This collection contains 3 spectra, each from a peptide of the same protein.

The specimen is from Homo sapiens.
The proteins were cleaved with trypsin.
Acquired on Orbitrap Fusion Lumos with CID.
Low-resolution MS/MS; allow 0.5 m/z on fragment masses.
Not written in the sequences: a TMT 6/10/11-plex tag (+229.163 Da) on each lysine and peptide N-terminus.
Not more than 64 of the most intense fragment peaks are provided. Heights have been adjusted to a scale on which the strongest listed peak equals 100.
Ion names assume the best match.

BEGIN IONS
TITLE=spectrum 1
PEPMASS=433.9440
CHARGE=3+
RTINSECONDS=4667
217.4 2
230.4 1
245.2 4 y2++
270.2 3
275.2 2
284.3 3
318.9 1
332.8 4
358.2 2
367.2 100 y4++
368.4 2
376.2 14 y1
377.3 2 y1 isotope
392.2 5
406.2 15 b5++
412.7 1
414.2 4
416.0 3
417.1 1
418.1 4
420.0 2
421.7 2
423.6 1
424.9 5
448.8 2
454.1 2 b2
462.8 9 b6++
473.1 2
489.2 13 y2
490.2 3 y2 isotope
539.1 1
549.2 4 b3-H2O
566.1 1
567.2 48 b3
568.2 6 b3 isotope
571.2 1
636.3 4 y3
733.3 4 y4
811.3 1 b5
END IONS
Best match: HSLPFLK
Match probability: 99%

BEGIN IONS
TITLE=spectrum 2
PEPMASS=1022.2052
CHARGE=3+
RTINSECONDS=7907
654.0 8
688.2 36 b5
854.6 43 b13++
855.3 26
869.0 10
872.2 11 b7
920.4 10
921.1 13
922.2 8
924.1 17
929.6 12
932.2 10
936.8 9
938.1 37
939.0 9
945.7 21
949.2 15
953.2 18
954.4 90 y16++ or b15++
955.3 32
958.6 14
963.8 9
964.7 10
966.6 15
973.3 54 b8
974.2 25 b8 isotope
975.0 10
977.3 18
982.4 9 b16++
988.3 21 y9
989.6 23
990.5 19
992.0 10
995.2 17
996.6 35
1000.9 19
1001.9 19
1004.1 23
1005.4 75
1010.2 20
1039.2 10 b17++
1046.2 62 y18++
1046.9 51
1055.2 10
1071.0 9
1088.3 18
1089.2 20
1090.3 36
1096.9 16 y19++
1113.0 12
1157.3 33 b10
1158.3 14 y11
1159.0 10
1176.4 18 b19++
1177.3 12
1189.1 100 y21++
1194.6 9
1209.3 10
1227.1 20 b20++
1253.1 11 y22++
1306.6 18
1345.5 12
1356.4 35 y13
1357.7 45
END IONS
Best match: GSVSQPSTPSPPKPTGIFQTSANSSF
Match probability: 99%

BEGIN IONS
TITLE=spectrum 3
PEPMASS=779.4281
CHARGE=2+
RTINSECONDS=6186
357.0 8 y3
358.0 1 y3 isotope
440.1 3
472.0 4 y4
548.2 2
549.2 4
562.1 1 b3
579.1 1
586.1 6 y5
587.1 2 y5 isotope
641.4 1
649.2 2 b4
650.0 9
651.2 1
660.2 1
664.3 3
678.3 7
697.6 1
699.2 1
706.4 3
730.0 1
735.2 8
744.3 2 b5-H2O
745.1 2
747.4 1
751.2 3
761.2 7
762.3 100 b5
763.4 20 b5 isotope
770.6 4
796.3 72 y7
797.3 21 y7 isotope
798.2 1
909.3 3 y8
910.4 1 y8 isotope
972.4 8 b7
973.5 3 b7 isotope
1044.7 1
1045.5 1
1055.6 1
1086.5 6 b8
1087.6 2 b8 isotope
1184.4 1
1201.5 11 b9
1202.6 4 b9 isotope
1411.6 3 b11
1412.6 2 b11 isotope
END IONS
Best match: FANSLPINDPLQ
Match probability: 99%

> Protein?
Protein transport protein Sec16A (SEC16A, O15027).